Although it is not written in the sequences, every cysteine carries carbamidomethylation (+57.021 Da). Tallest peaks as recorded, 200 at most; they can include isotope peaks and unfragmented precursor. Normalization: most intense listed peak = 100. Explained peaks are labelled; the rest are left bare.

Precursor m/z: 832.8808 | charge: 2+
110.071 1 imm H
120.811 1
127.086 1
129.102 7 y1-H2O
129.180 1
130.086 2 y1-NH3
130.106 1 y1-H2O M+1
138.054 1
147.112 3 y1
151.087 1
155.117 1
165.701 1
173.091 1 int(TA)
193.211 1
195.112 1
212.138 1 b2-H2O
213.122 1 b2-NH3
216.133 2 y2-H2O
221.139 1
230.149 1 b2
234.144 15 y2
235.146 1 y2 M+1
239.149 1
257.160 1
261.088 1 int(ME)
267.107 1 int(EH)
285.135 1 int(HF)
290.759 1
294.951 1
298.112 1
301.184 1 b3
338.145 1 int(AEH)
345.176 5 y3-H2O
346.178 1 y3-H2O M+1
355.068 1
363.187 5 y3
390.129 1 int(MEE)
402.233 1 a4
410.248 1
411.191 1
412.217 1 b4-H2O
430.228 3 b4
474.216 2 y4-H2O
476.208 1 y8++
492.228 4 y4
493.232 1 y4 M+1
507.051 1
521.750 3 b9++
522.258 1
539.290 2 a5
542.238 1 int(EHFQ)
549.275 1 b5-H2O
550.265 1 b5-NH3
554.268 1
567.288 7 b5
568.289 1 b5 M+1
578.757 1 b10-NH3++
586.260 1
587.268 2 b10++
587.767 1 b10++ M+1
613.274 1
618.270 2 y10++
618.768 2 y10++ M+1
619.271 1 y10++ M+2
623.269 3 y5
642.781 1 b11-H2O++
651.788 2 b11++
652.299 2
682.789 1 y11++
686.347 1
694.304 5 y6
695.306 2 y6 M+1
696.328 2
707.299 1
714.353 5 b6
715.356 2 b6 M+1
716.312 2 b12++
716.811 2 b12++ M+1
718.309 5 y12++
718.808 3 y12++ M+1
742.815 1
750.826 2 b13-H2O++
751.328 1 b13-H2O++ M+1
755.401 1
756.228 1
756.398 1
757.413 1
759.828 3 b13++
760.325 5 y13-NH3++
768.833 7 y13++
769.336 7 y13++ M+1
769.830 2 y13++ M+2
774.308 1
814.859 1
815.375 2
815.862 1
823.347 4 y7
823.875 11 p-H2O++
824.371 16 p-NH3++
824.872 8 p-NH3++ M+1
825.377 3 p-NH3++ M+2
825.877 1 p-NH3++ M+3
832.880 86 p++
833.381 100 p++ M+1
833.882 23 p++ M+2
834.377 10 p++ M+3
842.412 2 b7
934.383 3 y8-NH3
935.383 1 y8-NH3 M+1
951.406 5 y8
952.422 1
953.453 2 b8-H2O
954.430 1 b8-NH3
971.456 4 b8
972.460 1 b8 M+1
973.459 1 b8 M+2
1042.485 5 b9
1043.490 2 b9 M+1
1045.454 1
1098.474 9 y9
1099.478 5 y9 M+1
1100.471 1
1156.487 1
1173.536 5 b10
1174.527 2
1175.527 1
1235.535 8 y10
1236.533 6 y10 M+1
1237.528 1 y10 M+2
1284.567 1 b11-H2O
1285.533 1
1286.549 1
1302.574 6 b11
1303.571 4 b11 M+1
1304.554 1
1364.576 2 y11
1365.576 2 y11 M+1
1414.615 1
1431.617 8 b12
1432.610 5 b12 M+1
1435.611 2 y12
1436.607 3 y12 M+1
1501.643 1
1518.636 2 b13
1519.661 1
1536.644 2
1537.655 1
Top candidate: KTAEHFQEAMEESK
Confidence: 0.99
Modified residues: none
Monoisotopic mass: 1663.7512 Da
Precursor mass error: -2.5 ppm
Intensity explained: 93%
Cleavages seen: 13 of 13
Source protein: 45 kDa calcium-binding protein (SDF4, Q9BRK5)
Observed mass: 1663.747 Da
Residues whose order the peaks leave open: none

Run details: Species sampled: Homo sapiens. Frag. method: HCD.